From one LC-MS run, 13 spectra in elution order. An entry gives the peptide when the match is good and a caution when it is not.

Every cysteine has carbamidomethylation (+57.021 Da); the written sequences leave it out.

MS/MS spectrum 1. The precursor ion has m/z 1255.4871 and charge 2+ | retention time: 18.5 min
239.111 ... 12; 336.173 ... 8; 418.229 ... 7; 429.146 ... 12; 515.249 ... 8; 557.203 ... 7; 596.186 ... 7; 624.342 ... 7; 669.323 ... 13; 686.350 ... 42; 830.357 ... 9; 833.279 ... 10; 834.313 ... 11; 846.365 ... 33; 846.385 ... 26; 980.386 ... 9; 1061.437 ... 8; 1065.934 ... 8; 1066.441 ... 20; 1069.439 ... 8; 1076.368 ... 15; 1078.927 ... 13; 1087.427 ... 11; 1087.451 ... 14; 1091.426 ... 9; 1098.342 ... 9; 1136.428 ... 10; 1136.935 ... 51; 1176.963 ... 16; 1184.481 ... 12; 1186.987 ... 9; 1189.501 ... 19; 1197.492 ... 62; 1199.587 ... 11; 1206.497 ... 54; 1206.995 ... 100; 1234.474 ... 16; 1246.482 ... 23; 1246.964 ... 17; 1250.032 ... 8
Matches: {"HTPNTS[Phospho]DNEGSDTEVCGPNSPSK": "50%", "HTPNT[Phospho]SDNEGSDTEVCGPNSPSK": "30%", "HT[Phospho]PNTSDNEGSDTEVCGPNSPSK": "5%"}
The doubt is over which residue is modified.
Neutral mass: 2508.960 Da
Labelled peaks under the best match: [(418.229, "y4"), (686.350, "y7"), (846.385, "y8"), (980.386, "y18^2"), (1136.428, "y21^2"), (239.111, "b2"), (833.279, "b7"), (1076.368, "b9"), (515.249, "y5-NH3"), (669.323, "y7-NH3"), (830.357, "y16-H2O^2"), (1078.927, "y20-H2O^2"), (1087.451, "y21-H3PO4^2"), (1206.497, "p-H3PO4^2"), (1246.482, "p-H2O^2"), (1246.964, "p-NH3^2"), (1206.995, "p-H3PO4^2 13C")]

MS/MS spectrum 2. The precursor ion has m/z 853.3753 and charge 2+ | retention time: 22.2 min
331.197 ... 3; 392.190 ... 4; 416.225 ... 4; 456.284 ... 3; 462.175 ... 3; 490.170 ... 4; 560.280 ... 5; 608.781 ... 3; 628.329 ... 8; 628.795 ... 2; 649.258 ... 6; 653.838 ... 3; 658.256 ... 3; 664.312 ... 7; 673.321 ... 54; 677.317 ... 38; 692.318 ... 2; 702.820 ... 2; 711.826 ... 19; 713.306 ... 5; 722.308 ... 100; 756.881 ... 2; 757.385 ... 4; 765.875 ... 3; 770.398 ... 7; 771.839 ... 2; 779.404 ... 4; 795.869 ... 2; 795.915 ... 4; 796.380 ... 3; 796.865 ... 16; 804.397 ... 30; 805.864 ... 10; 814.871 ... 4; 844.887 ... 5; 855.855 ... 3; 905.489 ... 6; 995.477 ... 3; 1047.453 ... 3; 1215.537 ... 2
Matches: {"YVPPSS[Phospho]TDRSPYEK": "45%", "YVPPS[Phospho]STDRSPYEK": "40%", "something unlisted": "15%"}
The doubt is over which residue is modified.
Neutral mass: 1704.736 Da
Labelled peaks under the best match: [(779.404, "y6"), (995.477, "y8"), (722.308, "y12^2"), (771.839, "y13^2"), (673.321, "y12-H3PO4^2"), (713.306, "y12-H2O^2"), (804.397, "p-H3PO4^2")]

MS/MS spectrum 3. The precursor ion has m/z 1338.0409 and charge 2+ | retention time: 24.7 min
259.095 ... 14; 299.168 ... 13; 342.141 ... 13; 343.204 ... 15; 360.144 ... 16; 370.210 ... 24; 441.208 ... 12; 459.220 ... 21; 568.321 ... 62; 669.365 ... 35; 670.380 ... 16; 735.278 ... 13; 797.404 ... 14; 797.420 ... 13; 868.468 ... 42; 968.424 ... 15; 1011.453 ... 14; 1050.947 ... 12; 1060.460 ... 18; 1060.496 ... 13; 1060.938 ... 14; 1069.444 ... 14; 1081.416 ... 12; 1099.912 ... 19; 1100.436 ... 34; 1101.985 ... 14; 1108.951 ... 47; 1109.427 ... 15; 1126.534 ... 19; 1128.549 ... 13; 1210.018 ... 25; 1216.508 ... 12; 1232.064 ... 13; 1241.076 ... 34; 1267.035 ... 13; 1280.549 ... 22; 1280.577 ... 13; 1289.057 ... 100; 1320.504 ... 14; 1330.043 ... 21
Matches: {"SASNVPS[Phospho]GKS[Phospho]TDEEEEAQTPQAPR": "30%", "SASNVPSGKS[Phospho]T[Phospho]DEEEEAQTPQAPR": "30%", "SASNVPS[Phospho]GKST[Phospho]DEEEEAQTPQAPR": "25%"}
The doubt is over which residue is modified.
Neutral mass: 2674.067 Da
Labelled peaks under the best match: [(343.204, "y3"), (568.321, "y5"), (669.365, "y6"), (797.420, "y7"), (868.468, "y8"), (1126.534, "y10"), (1108.951, "y19^2"), (459.220, "b5"), (1100.436, "y19-NH3^2"), (1210.018, "y22-H3PO4^2"), (342.141, "b4-H2O"), (441.208, "b5-H2O"), (1289.057, "p-H3PO4^2")]

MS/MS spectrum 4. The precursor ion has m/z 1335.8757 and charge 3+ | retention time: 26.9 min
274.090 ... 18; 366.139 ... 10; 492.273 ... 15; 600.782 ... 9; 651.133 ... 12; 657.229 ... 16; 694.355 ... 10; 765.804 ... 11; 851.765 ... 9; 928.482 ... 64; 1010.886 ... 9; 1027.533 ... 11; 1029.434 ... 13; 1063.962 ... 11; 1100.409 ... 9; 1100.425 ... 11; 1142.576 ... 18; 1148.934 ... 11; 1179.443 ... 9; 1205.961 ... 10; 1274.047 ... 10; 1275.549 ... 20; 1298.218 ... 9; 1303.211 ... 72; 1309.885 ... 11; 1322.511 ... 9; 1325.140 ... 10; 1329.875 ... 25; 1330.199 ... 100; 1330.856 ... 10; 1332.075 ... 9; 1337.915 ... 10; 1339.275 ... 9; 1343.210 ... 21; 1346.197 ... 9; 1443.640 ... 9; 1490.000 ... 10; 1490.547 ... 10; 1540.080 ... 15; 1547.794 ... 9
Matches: {"YVTKPNS[Phospho]DDEDDGDEKEDDEEDKDDVPGPSTGGSLR": "50%", "YVT[Phospho]KPNSDDEDDGDEKEDDEEDKDDVPGPSTGGSLR": "10%", "something unlisted": "40%"}
The doubt is over which residue is modified.
Neutral mass: 4004.605 Da
Labelled peaks under the best match: [(928.482, "y10"), (1142.576, "y12"), (1274.047, "y24^2"), (1100.425, "b9"), (1303.211, "p-H3PO4^3"), (1329.875, "p-H2O^3"), (1330.199, "p-NH3^3")]

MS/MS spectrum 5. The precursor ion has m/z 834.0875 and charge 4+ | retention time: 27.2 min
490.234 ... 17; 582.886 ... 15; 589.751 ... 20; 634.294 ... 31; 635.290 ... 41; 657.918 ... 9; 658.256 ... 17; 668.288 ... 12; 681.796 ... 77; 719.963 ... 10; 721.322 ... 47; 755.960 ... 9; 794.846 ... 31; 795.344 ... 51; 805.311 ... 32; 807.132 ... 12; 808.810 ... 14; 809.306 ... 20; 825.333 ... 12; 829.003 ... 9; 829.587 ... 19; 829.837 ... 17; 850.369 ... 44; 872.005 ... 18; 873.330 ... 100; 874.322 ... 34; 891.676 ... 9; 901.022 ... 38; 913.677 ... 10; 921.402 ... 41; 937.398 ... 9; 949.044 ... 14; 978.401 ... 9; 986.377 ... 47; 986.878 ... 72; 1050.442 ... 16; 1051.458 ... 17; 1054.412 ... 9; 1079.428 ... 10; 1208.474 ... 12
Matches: {"RCPAPGDTQHS[Phospho]EEAEPEPSQEAESGSWER": "55%", "RCPAPGDT[Phospho]QHSEEAEPEPSQEAESGSWER": "35%"}
The doubt is over which residue is modified.
Neutral mass: 3332.321 Da
Labelled peaks under the best match: [(490.234, "y3"), (634.294, "y5"), (721.322, "y6"), (850.369, "y7"), (921.402, "y8"), (1050.442, "y9"), (589.751, "y10^2"), (681.796, "y12^2"), (794.846, "y14^2"), (808.810, "b14^2"), (873.330, "b15^2"), (986.377, "b17^2"), (657.918, "b17^3"), (937.398, "b17-H3PO4^2"), (829.587, "p-H2O^4"), (829.837, "p-NH3^4"), (668.288, "int. PEPSQE"), (658.256, "b17^3 13C"), (795.344, "y14^2 13C"), (809.306, "b14^2 13C"), (986.878, "b17^2 13C")]

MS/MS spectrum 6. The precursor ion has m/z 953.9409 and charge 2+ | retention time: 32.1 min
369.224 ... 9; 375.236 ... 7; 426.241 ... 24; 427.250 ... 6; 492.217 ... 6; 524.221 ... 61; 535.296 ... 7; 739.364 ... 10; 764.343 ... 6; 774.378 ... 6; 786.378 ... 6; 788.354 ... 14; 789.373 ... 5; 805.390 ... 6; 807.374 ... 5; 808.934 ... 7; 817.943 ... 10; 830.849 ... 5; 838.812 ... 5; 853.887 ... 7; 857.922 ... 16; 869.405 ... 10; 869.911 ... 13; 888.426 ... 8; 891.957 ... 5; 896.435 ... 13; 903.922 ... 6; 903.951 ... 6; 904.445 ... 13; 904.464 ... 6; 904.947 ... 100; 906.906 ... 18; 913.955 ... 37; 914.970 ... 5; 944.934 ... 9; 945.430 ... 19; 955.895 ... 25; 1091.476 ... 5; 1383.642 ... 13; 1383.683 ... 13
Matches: {"VTRS[Phospho]PPETAAPVEDMAR": "85%", "something unlisted": "15%"}
Theoretical neutral mass: 1905.8656 Da
Intensity explained: 45%
Neutral mass: 1905.867 Da
Stretches of unproven order: V1-T2, R3-S4, P5-A9, A10-E13, D14-R17
Labelled peaks: [(492.217, "y4"), (888.426, "y8"), (1383.642, "y13"), (853.887, "y15^2"), (524.221, "b4"), (426.241, "b4-H3PO4"), (904.947, "p-H3PO4^2"), (944.934, "p-H2O^2"), (945.430, "p-NH3^2")]

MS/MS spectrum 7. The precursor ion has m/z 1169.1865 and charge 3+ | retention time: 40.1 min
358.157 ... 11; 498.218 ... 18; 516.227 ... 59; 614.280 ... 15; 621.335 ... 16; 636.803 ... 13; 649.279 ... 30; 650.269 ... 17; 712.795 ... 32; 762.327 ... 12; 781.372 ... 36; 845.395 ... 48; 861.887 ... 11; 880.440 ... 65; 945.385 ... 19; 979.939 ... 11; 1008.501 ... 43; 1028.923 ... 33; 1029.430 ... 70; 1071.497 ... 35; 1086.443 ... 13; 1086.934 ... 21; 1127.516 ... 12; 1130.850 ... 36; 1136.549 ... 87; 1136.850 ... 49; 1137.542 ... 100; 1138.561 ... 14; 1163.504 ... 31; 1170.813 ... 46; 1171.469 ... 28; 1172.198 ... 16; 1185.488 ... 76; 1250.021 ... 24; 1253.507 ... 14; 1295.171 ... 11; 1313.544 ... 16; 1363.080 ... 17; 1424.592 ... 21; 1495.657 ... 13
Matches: {"VEEASPPAVQQPTDPAS[Phospho]PTVATT[Phospho]PEPVGSDAGDK": "60%", "VEEASPPAVQQPTDPAS[Phospho]PTVAT[Phospho]TPEPVGSDAGDK": "20%", "VEEASPPAVQQPTDPASPT[Phospho]VATT[Phospho]PEPVGSDAGDK": "5%"}
The doubt is over which residue is modified.
Neutral mass: 3504.538 Da
Labelled peaks under the best match: [(649.279, "y7"), (845.395, "y9"), (1071.497, "y11"), (1424.592, "y14"), (712.795, "y14^2"), (762.327, "y15^2"), (1028.923, "y20^2"), (1086.443, "y21^2"), (1185.488, "y23^2"), (1313.544, "y25^2"), (1363.080, "y26^2"), (1495.657, "y29^2"), (358.157, "b3"), (516.227, "b5"), (781.372, "b8"), (880.440, "b9"), (1008.501, "b10"), (1136.549, "b11"), (979.939, "y20-H3PO4^2"), (498.218, "b5-H2O"), (1163.504, "p-NH3^3"), (621.335, "int. PPAVQQ"), (1029.430, "y20^2 13C")]

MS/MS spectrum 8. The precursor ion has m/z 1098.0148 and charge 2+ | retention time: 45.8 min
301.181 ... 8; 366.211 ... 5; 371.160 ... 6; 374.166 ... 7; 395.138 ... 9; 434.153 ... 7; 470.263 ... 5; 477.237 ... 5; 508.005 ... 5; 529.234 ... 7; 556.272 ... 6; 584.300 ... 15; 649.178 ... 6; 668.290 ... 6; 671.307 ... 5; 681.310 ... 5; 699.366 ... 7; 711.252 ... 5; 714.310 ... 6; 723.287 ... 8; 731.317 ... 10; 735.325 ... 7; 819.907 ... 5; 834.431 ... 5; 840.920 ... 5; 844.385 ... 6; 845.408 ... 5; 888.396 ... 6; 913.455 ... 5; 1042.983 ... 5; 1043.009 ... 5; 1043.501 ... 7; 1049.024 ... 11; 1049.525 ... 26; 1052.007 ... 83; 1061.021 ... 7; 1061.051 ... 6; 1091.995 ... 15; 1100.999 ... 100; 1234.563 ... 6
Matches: {"NSLESISSIDRELS[Phospho]PEGPGK": "45%", "NSLESISS[Phospho]IDRELSPEGPGK": "5%", "something unlisted": "50%"}
The doubt is over which residue is modified.
Neutral mass: 2194.015 Da
Labelled peaks under the best match: [(301.181, "y3"), (584.300, "y6"), (913.455, "b9-H2O"), (1049.024, "p-H3PO4^2"), (1049.525, "p-H3PO4^2 13C")]

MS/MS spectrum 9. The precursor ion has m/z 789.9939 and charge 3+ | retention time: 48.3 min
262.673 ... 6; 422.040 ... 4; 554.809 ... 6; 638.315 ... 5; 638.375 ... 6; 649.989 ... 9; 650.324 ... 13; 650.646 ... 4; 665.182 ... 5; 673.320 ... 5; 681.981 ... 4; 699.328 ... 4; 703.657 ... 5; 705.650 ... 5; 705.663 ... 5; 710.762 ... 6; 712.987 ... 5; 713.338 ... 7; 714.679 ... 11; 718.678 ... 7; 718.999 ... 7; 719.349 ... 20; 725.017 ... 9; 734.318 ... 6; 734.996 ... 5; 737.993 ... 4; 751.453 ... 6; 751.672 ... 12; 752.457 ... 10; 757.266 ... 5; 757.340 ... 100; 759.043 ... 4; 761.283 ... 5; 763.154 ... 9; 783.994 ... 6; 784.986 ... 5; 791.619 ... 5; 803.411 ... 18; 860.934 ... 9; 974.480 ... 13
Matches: {"SS[Phospho]S[Phospho]PEDPERDEEVLNHVLR": "40%", "S[Phospho]SS[Phospho]PEDPERDEEVLNHVLR": "35%", "S[Phospho]S[Phospho]SPEDPERDEEVLNHVLR": "10%"}
The doubt is over which residue is modified.
Neutral mass: 2366.960 Da
Labelled peaks under the best match: [(262.673, "y4^2"), (638.375, "y5"), (751.453, "y6"), (554.809, "y9^2"), (803.411, "y13^2"), (860.934, "y14^2"), (422.040, "b3"), (763.154, "b6"), (665.182, "b6-H3PO4"), (710.762, "b12-H3PO4^2"), (757.340, "p-H3PO4^3"), (783.994, "p-H2O^3")]

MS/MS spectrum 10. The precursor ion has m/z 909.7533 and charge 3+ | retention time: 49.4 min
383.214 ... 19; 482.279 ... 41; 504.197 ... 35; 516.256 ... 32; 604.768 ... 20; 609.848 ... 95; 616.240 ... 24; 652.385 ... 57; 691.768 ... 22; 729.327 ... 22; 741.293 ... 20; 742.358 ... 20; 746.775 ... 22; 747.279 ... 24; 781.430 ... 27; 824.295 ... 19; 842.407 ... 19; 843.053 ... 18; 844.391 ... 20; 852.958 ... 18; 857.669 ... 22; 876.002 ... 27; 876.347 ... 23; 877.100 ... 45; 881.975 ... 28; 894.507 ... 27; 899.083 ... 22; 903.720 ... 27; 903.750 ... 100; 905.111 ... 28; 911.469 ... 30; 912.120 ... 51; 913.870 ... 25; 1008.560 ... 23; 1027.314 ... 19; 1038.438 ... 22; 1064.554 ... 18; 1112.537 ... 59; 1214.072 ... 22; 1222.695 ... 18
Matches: {"EATSDPSRT[Phospho]PEEEPLNLEGLVAHR": "65%", "EATSDPS[Phospho]RTPEEEPLNLEGLVAHR": "25%"}
The doubt is over which residue is modified.
Neutral mass: 2726.238 Da
Labelled peaks under the best match: [(383.214, "y3"), (482.279, "y4"), (652.385, "y6"), (781.430, "y7"), (894.507, "y8"), (1008.560, "y9"), (609.848, "y11^2"), (1112.537, "y19^2"), (504.197, "b5"), (1038.438, "b18^2"), (746.775, "b13-NH3^2"), (877.100, "p-H3PO4^3"), (903.750, "p-H2O^3"), (747.279, "b13-NH3^2 13C")]

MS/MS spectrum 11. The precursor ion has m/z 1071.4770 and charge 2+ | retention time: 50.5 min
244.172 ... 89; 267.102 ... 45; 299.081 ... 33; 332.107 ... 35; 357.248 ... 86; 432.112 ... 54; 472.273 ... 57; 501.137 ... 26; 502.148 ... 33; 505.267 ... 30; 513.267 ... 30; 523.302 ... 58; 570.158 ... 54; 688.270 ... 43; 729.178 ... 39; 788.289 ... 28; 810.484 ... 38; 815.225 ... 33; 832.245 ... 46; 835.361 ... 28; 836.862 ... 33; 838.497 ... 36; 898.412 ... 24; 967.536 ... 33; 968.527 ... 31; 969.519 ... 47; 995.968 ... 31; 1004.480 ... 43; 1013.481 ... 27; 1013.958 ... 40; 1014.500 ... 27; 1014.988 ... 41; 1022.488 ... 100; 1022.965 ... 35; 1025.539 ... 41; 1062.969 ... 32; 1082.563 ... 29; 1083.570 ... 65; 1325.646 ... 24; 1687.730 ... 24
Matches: {"RPTLAWLEDSSSCS[Phospho]DIPK": "45%", "RPTLAWLEDS[Phospho]SSCSDIPK": "20%", "RPTLAWLEDSSS[Phospho]CSDIPK": "15%", "RPTLAWLEDSS[Phospho]SCSDIPK": "10%"}
The doubt is over which residue is modified.
Neutral mass: 2140.939 Da
Labelled peaks under the best match: [(357.248, "y3"), (472.273, "y4"), (838.497, "b7"), (967.536, "b8"), (1082.563, "b9"), (1325.646, "b12-H2O"), (1687.730, "b15-H3PO4"), (1022.488, "p-H3PO4^2"), (1062.969, "p-NH3^2"), (332.107, "int. EDS")]

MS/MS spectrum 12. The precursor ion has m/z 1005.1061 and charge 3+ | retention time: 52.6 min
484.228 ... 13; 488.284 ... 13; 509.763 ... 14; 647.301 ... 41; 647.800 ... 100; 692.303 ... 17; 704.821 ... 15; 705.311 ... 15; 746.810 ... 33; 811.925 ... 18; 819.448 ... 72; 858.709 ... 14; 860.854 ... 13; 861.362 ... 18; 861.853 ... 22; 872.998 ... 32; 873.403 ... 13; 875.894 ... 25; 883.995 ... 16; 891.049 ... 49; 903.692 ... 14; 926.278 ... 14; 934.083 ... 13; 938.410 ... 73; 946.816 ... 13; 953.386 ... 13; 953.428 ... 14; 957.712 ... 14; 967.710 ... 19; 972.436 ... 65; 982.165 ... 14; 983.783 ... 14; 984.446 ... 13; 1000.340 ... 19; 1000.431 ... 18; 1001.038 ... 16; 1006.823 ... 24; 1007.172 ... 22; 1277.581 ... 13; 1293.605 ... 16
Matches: {"VGHMS[Phospho]SVELDDELLDPDM[Oxidation]DPPHPFPK": "35%", "VGHMSS[Phospho]VELDDELLDPDM[Oxidation]DPPHPFPK": "25%", "something unlisted": "40%"}
The doubt is over which residue is modified.
Neutral mass: 3012.296 Da
Labelled peaks under the best match: [(488.284, "y4"), (819.448, "y7"), (1293.605, "y11"), (647.301, "y11^2"), (704.821, "y12^2"), (746.810, "b13^2"), (860.854, "b15^2"), (873.403, "y15-H2O^2"), (972.436, "p-H3PO4^3"), (861.362, "b15^2 13C")]

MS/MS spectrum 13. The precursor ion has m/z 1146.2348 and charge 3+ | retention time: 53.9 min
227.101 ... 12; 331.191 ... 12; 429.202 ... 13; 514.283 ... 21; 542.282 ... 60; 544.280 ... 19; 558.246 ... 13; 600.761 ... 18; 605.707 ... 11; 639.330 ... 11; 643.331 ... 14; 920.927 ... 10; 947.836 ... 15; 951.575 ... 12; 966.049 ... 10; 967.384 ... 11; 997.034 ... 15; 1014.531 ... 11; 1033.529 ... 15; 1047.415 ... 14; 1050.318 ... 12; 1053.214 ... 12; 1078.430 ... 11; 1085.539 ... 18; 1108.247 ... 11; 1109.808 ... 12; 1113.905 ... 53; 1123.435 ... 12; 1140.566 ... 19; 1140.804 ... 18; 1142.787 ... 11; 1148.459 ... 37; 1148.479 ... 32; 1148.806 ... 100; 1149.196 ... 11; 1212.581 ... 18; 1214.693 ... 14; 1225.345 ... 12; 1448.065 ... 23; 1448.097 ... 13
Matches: {"SPGCRPLPSAGS[Phospho]PTPTTHEIVTVGDPLLSSGLR": "20%", "S[Phospho]PGCRPLPSAGSPTPTTHEIVTVGDPLLSSGLR": "20%", "SPGCRPLPS[Phospho]AGSPTPTTHEIVTVGDPLLSSGLR": "10%", "SPGCRPLPSAGSPT[Phospho]PTTHEIVTVGDPLLSSGLR": "5%", "something unlisted": "45%"}
The doubt is over which residue is modified.
Neutral mass: 3435.683 Da
Labelled peaks under the best match: [(1214.693, "y12"), (558.246, "b5"), (1140.566, "p-NH3^3")]

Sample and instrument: The sample under study is from Homo sapiens. Proteogenomic study of adenocarcinoma of the esophagogastric junction (AEG), profiling the proteome and phosphoproteome of tumor tissues and paired normal adjacent tissues from 103 untreated patients. Tumor versus normal differences and proteomic subtypes of tumors were examined. The sample was digested using trypsin. The peptides were measured on autoflex.